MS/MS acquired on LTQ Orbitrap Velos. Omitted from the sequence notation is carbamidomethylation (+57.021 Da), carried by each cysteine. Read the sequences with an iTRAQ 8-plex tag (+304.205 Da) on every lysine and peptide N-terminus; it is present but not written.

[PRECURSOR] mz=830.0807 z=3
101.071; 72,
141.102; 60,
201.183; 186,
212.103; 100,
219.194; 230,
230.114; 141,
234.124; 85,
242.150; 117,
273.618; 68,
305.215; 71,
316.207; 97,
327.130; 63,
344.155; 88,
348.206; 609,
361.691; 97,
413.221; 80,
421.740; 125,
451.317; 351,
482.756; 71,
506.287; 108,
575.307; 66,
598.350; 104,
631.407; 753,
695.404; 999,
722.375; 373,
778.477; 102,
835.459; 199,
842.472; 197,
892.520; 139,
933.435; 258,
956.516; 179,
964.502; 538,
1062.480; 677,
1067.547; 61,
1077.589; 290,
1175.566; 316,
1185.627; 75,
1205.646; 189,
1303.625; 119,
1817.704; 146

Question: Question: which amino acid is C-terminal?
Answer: K = lysine.

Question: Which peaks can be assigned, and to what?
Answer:
101.071 imm Q
212.103 int QT-H2O
230.114 int QT
242.150 int LQ
305.215 intact tag
316.207 y3-CH4SO++
344.155 int TQN
348.206 y3++
421.740 y4++
451.317 y1
506.287 b2
575.307 b3-H3PO4
598.350 y2
631.407 y3-CH4SO
695.404 y3
722.375 b4-H3PO4
778.477 y4-CH4SO
835.459 b5-H3PO4
842.472 y4
892.520 y5-CH4SO
933.435 b5
956.516 y5
964.502 b6-H3PO4
1062.480 b6
1067.547 y6-NH3
1077.589 b7-H3PO4
1175.566 b7
1185.627 y7
1205.646 b8-H3PO4
1303.625 b8

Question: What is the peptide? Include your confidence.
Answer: SNS[+79.9663]FLELQTQNFPM[+15.9949]K [0.95]

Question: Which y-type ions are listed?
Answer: y1, y2, y3, y4, y5 and y7.

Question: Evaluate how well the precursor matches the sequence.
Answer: The deviation from the calculated m/z of 830.0850 is -5.1 ppm.

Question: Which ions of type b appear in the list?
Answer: b2, b5, b6, b7 and b8.